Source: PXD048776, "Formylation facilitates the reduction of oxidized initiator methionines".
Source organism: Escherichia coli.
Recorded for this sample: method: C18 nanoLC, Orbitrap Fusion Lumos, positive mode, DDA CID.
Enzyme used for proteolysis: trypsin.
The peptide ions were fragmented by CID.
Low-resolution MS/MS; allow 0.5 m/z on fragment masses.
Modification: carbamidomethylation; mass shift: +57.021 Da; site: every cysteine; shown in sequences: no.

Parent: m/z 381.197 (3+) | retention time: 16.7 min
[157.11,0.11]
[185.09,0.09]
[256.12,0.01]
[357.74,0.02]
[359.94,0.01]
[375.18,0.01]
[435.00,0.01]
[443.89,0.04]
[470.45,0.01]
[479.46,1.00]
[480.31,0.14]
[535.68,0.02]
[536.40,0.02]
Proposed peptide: ALAQAM(ox)HQAGK (0.80)
Annotation:
y8²⁺	443.89
y9²⁺	479.46
y10³⁺	357.74
b2	185.09
a2	157.11